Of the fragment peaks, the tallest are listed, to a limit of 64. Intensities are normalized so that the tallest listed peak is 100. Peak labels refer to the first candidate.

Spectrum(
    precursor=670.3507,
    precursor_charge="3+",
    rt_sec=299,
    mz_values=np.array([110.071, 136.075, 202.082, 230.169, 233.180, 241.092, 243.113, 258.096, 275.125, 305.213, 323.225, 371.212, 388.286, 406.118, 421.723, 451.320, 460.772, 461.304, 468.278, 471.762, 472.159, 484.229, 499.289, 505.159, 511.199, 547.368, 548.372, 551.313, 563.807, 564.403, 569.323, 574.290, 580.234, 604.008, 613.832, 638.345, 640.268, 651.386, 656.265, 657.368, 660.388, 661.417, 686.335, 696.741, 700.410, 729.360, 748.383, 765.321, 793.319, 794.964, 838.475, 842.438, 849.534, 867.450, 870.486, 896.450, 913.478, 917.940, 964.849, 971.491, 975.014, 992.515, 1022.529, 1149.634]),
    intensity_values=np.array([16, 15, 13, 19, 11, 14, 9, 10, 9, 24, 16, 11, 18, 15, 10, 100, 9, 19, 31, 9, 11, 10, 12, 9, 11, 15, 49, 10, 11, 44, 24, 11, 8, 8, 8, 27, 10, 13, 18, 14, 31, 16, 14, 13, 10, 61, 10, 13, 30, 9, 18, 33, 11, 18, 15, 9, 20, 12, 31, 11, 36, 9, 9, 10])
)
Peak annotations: 451.320 (y1 +K[+304.2071]), 564.403 (y2 +I), 838.475 (y4 +C[+57.0215]N), 468.278 (b1 +[+304.2071]-Y), 569.323 (b2 +T), 729.360 (b3 +C[+57.0215]), 842.438 (b4 +I), 913.478 (b5 +A), 661.417 (y3-NH3), 1022.529 (y6-NH3), 551.313 (b2-H2O), 136.075 (Imm-Y), 305.213 (intact tag)
Top hit: [+304.2071]-YTC[+57.0215]IAGNSC[+57.0215]NIK[+304.2071], 99%
Modifications: a TMTpro tag on the N-terminus, carbamidomethylation on C3, carbamidomethylation on C9 and a TMTpro tag on K12; Error: -3.2 ppm; Explained intensity: 35%; Backbone bonds with an ion: 8 of 11; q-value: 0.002; From protein: Inactive tyrosine-protein kinase 7 (PTK7, Q13308); Taxon: Homo sapiens; Precursor neutral mass: 2008.030 Da; Order not shown by the fragments: G6-S8, C9-N10

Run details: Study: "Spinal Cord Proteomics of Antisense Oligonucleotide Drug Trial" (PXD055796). Taxonomy: Homo sapiens. Conditions of this sample: run type: fraction series; material: spinal cord tissue; extract: high-pH reversed-phase peptide fraction; fraction: 05. Enzyme: trypsin. Instrument and fragmentation method: Orbitrap Astral, HCD.